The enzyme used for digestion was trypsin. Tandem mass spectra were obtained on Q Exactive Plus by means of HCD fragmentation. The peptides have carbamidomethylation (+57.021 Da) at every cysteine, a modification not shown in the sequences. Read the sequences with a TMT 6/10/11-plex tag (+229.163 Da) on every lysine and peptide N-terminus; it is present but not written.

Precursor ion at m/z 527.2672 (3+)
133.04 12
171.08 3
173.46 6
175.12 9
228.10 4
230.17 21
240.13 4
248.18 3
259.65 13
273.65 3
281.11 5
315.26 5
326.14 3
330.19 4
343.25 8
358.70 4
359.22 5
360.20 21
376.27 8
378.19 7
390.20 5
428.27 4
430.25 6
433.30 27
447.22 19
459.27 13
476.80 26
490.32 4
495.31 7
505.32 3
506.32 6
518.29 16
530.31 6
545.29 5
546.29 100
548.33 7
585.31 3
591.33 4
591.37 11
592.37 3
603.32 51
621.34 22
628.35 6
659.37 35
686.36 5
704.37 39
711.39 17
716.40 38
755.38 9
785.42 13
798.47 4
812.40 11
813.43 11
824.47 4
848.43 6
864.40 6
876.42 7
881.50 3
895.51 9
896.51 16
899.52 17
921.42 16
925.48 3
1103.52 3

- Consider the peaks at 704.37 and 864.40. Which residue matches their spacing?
  The residue matching the gap of 160.03 is cysteine (C) with carbamidomethylation, residue mass 160.03.

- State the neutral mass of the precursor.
  1578.780 Da, the result of (m/z minus 1.00728) times 3.

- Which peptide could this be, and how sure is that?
  1. CGVLGCTGSVGQR, probability 0.95

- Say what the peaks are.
  133.04 imm(C(cam)); 175.12 y1; 230.17 intact tag; 360.20 y3; 390.20 b1; 447.22 b2; 459.27 y4; 518.29 a3; 546.29 b3; 585.31 y6-H2O; 603.32 y6; 659.37 b4; 686.36 y7-H2O; 704.37 y7; 716.40 b5; 848.43 a6; 864.40 y8; 876.42 b6; 921.42 y9; 1103.52 b9-H2O

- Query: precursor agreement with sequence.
  The theoretical m/z is 527.2676, which gives an error of -0.7 ppm.

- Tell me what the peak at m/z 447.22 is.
  m/z 447.22 is labelled b2, which refers to the first 2 residues (CG), charge 1+.

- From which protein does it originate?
  Aspartate-semialdehyde dehydrogenase (CTHT_0014710, G0S1T1, Chaetomium thermophilum), residues 9 to 21.